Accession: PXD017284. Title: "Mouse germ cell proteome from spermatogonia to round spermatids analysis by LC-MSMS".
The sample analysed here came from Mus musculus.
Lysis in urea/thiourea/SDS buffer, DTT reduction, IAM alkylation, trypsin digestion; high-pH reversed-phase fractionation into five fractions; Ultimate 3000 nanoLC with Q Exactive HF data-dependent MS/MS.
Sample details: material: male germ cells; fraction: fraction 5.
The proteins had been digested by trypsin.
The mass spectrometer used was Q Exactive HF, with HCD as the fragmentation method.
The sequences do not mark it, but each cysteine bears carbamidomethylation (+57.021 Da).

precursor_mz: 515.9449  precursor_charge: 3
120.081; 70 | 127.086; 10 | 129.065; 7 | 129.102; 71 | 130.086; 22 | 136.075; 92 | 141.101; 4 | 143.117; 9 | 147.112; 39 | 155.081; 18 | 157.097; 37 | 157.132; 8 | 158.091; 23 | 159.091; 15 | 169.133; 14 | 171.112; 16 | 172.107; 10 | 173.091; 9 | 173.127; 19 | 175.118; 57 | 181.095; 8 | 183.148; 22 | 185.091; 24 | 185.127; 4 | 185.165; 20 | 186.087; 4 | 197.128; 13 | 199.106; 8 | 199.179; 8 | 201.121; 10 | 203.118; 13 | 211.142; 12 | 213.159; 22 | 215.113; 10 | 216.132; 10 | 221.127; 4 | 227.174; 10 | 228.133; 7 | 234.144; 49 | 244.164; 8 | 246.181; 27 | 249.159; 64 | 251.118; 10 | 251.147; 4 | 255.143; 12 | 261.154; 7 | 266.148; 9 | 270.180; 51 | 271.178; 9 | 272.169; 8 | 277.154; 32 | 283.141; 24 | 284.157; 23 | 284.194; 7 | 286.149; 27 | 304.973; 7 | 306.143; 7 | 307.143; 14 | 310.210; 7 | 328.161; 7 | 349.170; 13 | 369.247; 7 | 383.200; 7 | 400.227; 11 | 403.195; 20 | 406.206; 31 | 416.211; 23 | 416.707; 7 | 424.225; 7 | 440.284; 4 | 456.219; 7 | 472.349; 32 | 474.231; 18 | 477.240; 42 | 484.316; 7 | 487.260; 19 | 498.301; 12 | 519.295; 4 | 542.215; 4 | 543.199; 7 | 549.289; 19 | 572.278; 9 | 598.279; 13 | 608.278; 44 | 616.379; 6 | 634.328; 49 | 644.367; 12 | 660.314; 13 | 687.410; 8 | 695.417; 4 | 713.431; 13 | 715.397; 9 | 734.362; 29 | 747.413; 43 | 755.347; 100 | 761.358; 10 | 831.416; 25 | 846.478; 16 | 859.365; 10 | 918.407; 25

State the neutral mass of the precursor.
Mass (neutral) 1544.813 Da, computed as (m/z − 1.00728) × 3.

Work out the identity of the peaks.
129.102 y_1-H2O
120.081 imm F
234.144 y_2
147.112 y_1
734.362 y_7
831.416 y_8
416.211 y_8++
130.086 y_1-NH3
549.289 y_5
660.314 y_6-NH3
349.170 y_3
644.367 b_6
216.132 y_2-H2O
616.379 a_6
440.284 b_4

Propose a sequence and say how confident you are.
KLPTFGAPGQSLDSK
Estimated confidence: very high

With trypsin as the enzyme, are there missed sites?
1, namely after K1.

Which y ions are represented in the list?
y1, y2, y3, y5, y7 and y8.